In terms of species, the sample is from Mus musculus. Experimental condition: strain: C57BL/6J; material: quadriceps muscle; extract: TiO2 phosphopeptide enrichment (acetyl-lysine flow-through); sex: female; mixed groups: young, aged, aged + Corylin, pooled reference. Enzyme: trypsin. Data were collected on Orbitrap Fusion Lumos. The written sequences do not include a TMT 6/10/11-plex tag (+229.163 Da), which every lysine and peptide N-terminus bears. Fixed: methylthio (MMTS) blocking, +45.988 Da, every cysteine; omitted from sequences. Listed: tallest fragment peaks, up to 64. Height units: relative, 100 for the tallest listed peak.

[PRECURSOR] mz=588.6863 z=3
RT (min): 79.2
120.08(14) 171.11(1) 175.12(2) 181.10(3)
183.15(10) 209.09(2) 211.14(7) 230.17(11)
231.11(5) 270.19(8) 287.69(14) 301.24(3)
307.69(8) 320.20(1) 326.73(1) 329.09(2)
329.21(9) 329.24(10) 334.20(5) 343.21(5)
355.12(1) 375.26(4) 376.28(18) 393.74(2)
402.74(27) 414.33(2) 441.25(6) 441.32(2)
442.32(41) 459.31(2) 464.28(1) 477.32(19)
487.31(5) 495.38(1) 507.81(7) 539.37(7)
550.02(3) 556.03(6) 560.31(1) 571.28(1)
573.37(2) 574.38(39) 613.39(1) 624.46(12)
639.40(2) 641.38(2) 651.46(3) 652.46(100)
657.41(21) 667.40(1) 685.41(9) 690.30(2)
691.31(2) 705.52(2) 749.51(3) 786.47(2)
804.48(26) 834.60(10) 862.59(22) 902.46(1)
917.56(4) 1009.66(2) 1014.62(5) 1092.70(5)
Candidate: VLPLPIFT[+79.9663]PTK
Match confidence: high, 99%
Formula: C77[13C]8H141N14[15N]2O21P; Calculated mass: 1763.0404 Da; Mass error: -1.9 ppm; Bonds covered: 10 of 10; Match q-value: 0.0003; Order not fixed by the main ion series: none
What each peak is:
120.08	imm(F)
183.15	int. LP-CO
211.14	int. LP
230.17	tag ion
287.69	y(3)(2+)
301.24	a(1)
329.09	int. FT[+79.9663]
329.21	y(4)-H3PO4(2+)
329.24	b(1)
376.28	y(1)
402.74	y(5)-H3PO4(2+)
414.33	a(2)
442.32	b(2)
459.31	y(2)-H2O
477.32	y(2)
507.81	y(7)-H3PO4(2+)
539.37	b(3)
556.03	precursor-H3PO4(3+)
574.38	y(3)
624.46	a(4)
652.46	b(4)
657.41	y(4)-H3PO4
749.51	b(5)
804.48	y(5)-H3PO4
834.60	a(6)
862.59	b(6)
902.46	y(5)
917.56	y(6)-H3PO4
1009.66	b(7)
1014.62	y(7)-H3PO4
1092.70	b(8)-H3PO4